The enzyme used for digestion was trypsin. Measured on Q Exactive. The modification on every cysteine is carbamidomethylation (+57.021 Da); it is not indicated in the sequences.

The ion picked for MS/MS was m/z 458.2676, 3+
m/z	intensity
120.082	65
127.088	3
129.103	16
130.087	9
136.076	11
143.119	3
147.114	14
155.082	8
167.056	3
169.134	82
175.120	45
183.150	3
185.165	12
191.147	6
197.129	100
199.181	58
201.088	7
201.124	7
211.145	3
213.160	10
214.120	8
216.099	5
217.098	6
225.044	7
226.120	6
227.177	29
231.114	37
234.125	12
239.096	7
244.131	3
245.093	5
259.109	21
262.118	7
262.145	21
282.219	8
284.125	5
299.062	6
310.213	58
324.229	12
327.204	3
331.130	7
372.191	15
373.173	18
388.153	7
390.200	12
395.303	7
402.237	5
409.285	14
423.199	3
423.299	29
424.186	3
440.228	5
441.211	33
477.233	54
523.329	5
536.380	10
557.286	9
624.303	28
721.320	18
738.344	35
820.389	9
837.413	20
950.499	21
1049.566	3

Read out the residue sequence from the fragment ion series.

Precursor m/z 458.2676 at 3+ works out to 1371.781 Da neutral mass.

Starting from water plus a proton (19.018), the y series reads from the C-terminus:
y1 147.114: +128.096 = K
y2 262.145: +115.031 = D
y3 390.200: +128.055 = Q
y4 477.233: +87.033 = S
y5 624.303: +147.070 = F
y6 738.344: +114.041 = N
y7 837.413: +99.069 = V
y8 950.499: +113.086 = L/I
y9 1049.566: +99.067 = V
What remains between the final y ion and the whole peptide (MH+)? 323.22 = an unassigned stretch

b ions: N-terminus first, starting mass one proton (1.007):
b2 227.177: +226.170 = perhaps L/I + L/I
b3 324.229: +97.052 = P
b4 423.299: +99.070 = V
b5 536.380: +113.081 = L/I

Sequence with mass gaps: [226.170]PVLVNFSQDK. Each L may be isoleucine.

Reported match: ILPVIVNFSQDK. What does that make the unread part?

- IL: calculated 226.168, observed 226.170
Calculated mass 1371.776 Da; observed 1371.781 Da.

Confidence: 0.99
Annotation:
* 197.129 = internal PV
* 169.134 = internal PV-CO
* 120.082 = imm(F)
* 310.213 = internal LPV
* 199.181 = a2
* 477.233 = y4
* 738.344 = y6
* 423.299 = b4
* 227.177 = b2
* 624.303 = y5
* 950.499 = y8
* 262.145 = y2
* 837.413 = y7
* 721.320 = y6-NH3
* 373.173 = y3-NH3
* 129.103 = y1-H2O
* 372.191 = y3-H2O
* 147.114 = y1
* 409.285 = internal PVIV
* 390.200 = y3
* 185.165 = internal VI-CO
* 324.229 = b3
* 234.125 = internal NF-CO
* 213.160 = internal VI
* 536.380 = b5
* 130.087 = y1-NH3
* 820.389 = y7-NH3
* 214.120 = internal VN
* 395.303 = a4
* 262.118 = internal NF
* 523.329 = internal PVIVN
* 216.099 = internal SQ
* 183.150 = internal LP-CO
* 327.204 = internal IVN
* 211.145 = internal LP
* 244.131 = y2-H2O
* 1049.566 = y9